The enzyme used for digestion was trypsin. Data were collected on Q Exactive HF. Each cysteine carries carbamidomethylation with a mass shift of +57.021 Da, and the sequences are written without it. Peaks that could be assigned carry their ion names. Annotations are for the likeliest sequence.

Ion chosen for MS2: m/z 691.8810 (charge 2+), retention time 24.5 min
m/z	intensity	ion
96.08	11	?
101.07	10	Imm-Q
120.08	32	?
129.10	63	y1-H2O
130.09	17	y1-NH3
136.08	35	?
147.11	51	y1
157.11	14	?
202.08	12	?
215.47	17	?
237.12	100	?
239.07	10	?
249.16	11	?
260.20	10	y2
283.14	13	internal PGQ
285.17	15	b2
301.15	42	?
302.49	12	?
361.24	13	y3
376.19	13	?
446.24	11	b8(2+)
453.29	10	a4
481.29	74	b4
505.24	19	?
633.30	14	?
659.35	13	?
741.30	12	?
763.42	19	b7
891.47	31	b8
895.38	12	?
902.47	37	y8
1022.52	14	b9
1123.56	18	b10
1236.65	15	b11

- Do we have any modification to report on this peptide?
  No modifications to list.

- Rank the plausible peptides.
  RQPVPGQQMTLK [confident]

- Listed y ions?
  y1, y2, y3 and y8.

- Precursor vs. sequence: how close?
  Error in ppm: -1.8 (calculated m/z 691.8823).

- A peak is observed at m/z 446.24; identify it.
  The m/z 446.24 peak is b8(2+), meaning the first 8 residues (RQPVPGQQ), charge 2+.